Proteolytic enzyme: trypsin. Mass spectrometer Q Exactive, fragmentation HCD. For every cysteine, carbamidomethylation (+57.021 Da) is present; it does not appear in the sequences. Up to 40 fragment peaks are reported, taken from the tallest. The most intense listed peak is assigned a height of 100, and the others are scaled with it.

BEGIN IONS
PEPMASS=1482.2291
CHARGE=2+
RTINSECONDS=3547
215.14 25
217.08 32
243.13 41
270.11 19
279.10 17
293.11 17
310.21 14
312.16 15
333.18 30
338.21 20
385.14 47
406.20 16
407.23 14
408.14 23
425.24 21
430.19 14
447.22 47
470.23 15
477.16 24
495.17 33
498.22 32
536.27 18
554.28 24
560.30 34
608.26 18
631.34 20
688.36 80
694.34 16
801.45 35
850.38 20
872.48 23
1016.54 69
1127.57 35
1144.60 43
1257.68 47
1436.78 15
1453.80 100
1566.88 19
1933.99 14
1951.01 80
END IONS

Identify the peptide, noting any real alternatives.
  ELLSEYDYPGDDLPVIQGSALGALNGEK | 0.99

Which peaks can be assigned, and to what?
m/z 215.14: a2
m/z 217.08: internal SE
m/z 243.13: b2
m/z 270.11: internal PGD
m/z 279.10: internal YD
m/z 293.11: internal EY
m/z 310.21: internal LPV
m/z 333.18: y3
m/z 338.21: b3-H2O
m/z 385.14: internal PGDD
m/z 408.14: internal EYD
m/z 425.24: b4-H2O
m/z 430.19: y4-NH3
m/z 447.22: y4
m/z 495.17: internal SEYD
m/z 498.22: internal PGDDL
m/z 554.28: b5-H2O
m/z 560.30: y5
m/z 631.34: y6
m/z 688.36: y7
m/z 801.45: y8
m/z 850.38: b7
m/z 872.48: y9
m/z 1016.54: y11
m/z 1127.57: y12-NH3
m/z 1144.60: y12
m/z 1257.68: y13
m/z 1436.78: y15-NH3
m/z 1453.80: y15
m/z 1566.88: y16
m/z 1933.99: y20-NH3
m/z 1951.01: y20

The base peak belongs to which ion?
The peak at m/z 1453.80 is assigned to y15, which represents the last 15 residues (PVIQGSALGALNGEK), charge 1+.

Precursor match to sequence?
By calculation the m/z is 1482.2297, which means an error of -0.4 ppm.

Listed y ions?
y3, y4, y5, y6, y7, y8, y9, y11, y12, y13, y15, y16 and y20.

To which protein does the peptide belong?
Elongation factor Tu (tuf, B6ENS0), residues 156 to 183.